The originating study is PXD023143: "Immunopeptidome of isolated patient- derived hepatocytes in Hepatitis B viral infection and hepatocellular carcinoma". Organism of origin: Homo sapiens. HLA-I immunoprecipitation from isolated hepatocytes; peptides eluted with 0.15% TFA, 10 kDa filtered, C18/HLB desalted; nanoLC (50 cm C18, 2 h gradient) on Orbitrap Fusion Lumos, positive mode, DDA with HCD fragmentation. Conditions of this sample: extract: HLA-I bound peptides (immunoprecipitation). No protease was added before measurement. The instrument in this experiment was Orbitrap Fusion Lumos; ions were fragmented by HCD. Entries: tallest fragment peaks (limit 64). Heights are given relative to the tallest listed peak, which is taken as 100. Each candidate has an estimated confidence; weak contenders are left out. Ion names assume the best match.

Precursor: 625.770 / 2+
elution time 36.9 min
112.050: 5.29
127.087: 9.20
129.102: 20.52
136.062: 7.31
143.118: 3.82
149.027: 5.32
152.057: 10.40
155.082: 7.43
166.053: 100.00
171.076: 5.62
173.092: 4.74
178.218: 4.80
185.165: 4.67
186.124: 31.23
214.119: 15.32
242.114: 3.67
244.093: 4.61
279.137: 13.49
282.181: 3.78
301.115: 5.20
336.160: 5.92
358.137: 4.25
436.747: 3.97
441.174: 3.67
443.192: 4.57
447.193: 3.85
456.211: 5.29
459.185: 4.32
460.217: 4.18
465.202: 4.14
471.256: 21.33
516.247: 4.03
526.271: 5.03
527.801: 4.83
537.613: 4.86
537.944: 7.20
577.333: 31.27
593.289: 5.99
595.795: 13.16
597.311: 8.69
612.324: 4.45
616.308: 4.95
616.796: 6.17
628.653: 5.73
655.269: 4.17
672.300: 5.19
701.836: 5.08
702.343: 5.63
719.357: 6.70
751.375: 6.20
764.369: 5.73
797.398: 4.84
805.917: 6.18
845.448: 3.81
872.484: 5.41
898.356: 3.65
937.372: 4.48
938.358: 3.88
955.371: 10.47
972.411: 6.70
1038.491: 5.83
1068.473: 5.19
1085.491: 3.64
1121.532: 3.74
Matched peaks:
y1	166.053
y2	279.137
y3	336.160
y4	465.202
b2	214.119
b4	443.192
b6	672.300
b9	972.411
b10	1085.491
y4-H2O	447.193
b6-NH3	655.269
b8-NH3	898.356
b9-NH3	955.371
b10-NH3	1068.473
a2	186.124
int NEG	301.115
int NDQ	358.137
int NDQT	459.185
Top hit: NVNDQTNEGIM[Oxidation] - 99%
Chemical formula: C48H79N15O22S | Calculated mass: 1249.5245 Da | Share of listed intensity explained: 42% | Cleavages seen: 7 of 10 | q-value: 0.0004 | Organism: Homo sapiens | Stretches of unproven order: N1-V2, N3-D4, Q5-T6